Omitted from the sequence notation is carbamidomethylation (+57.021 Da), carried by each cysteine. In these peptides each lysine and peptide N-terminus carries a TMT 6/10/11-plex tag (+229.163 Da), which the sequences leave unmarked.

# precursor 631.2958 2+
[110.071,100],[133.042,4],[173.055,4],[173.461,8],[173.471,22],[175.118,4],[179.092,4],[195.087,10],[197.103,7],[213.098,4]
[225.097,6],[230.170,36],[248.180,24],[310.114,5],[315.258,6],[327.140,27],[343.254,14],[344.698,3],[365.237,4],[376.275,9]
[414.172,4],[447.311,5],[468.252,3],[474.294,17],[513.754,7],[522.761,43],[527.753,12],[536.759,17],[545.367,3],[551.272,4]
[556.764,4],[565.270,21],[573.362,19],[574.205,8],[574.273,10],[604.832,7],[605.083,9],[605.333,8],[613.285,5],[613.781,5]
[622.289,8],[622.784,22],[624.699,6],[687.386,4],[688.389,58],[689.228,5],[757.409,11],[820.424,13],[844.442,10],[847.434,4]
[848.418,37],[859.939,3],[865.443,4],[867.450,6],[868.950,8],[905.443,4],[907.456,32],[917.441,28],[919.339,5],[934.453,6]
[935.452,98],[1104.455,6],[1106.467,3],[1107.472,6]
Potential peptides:
#1 IMVDCSHGN - strong
#2 LMVDCSHGN - very weak
These differ only by I and L, which have the same mass.
Mass error: -1.8 ppm
Share of listed intensity explained: 69%
Bond coverage: 8 of 8
Observed mass: 1260.577 Da
Annotated peaks (best match): 327.14 [y3], 414.17 [y4], 574.21 [y5], 689.23 [y6], 919.34 [y8], 343.25 [b1], 474.29 [b2], 573.36 [b3], 688.39 [b4], 848.42 [b5], 935.45 [b6], 536.76 [b7(2+)], 565.27 [b8(2+)], 173.06 [y2-NH3], 310.11 [y3-NH3], 917.44 [b6-H2O], 527.75 [b7-H2O(2+)], 315.26 [a1], 545.37 [a3], 820.42 [a5], 907.46 [a6], 622.29 [precursor-H2O(2+)], 622.78 [precursor-NH3(2+)], 195.09 [internal HG], 197.10 [internal SH-CO], 225.10 [internal SH], 110.07 [imm(H)], 133.04 [imm(C(cam))], 230.17 [whole tag]

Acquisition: Species: Thermochaetoides thermophila. Experimental condition: strain: CGMCC 3.17990; material: mycelium; medium: CCM medium; time: 3 days growth; temperature: 30, 50 and 55 °C mixed in one TMT set; fraction: 13. Enzyme used for proteolysis: trypsin. The peptide ions were fragmented by HCD; the mass spectrometer was Q Exactive Plus.